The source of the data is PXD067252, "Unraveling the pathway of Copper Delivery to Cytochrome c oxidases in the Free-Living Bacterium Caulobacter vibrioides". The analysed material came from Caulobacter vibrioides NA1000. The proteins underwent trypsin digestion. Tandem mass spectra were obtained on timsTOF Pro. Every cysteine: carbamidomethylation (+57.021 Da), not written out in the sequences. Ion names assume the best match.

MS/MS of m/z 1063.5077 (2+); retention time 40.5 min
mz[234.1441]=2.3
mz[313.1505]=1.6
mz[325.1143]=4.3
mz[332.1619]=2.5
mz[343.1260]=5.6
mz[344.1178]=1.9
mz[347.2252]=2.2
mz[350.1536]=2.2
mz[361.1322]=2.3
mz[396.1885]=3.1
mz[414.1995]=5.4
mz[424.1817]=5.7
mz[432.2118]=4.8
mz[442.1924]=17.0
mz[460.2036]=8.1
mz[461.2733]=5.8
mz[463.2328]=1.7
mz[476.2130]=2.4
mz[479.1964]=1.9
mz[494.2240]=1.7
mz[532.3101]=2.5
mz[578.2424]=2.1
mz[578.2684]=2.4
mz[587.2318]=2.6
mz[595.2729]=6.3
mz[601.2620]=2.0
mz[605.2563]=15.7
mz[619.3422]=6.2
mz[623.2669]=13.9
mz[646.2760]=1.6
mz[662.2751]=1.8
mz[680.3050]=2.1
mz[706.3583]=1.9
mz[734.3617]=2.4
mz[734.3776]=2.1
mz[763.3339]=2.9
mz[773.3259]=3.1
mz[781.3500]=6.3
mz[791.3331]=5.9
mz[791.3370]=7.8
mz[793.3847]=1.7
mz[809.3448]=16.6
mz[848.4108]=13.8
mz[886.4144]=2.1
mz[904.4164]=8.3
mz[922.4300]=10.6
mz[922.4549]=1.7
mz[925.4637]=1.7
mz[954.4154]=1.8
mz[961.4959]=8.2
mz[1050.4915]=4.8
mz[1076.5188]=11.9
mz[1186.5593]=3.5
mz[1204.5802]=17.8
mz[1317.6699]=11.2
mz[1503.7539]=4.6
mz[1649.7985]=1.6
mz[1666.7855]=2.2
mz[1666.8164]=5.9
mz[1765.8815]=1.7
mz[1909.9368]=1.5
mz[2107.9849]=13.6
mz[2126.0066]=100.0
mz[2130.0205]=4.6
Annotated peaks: 234.14 is y2 +SK; 347.23 is y3 +L; 461.27 is y4 +N; 532.31 is y5 +A; 619.34 is y6 +S; 734.36 is y7 +D; 848.41 is y8 +N; 961.50 is y9 +L; 1076.52 is y10 +D; 1204.58 is y11 +Q; 1317.67 is y12 +I; 1503.75 is y13 +W; 1666.82 is y14 +Y; 1765.88 is y15 +V; 1909.94 is y17 +GS; 361.13 is b4; 460.20 is b5 +V; 623.27 is b6 +Y; 809.34 is b7 +W; 922.43 is b8 +I; 1050.49 is b9 +Q; 1186.56 is y11-18; 1649.80 is y14-17; 343.13 is b4-18; 442.19 is b5-18; 605.26 is b6-18; 791.34 is b7-18; 904.42 is b8-18; 432.21 is a5; 595.27 is a6; 781.35 is a7; 2126.01 is precursor; 463.23 is int YWI
First choice: ESGSVYWIQDLNDSANLSK (high, 99%)
Molecular formula: C92H140N24O34
Calculated mass: 2124.9964 Da
Explained intensity: 78%
Bonds covered: 15 of 18
Taxon: Caulobacter vibrioides
Precursor neutral mass: 2125.001 Da
Residues whose order the peaks leave open: E1-S2, G3-S4, S18-K19